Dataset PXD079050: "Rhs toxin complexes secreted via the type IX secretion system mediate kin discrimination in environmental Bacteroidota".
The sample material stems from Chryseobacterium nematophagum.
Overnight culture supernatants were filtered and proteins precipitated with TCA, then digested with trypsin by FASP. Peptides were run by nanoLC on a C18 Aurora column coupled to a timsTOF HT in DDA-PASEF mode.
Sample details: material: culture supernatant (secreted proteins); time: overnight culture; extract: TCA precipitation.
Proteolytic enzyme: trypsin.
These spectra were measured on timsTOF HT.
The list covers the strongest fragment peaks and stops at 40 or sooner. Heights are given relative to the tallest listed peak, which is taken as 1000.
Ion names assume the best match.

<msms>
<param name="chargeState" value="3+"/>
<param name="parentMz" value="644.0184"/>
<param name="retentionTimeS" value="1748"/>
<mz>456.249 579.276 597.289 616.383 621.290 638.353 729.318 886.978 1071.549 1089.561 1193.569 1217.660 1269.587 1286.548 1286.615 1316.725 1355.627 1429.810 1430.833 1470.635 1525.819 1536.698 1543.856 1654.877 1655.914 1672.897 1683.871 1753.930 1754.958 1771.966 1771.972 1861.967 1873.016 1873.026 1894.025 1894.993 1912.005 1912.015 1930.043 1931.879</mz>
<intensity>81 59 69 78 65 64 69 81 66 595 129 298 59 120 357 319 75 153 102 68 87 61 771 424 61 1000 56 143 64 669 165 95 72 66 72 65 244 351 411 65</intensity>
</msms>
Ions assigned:
1089.561 → y9
1217.660 → y10 +K
1316.725 → y11 +V
1429.810 → y12 +L
1543.856 → y13 +N
1672.897 → y14 +E
1771.966 → y15 +V
1873.016 → y16 +T
1071.549 → y9-H2O
1654.877 → y14-H2O
597.289 → b6-NH3
1930.043 → p
456.249 → internal-VENL
Interpretation: GTVENLVKPENKEMLTK
ID confidence: 0.99
Mods: none
Molecular formula: C83H144N22O28S
Theoretical neutral mass: 1929.0241 Da
Matched intensity: 63%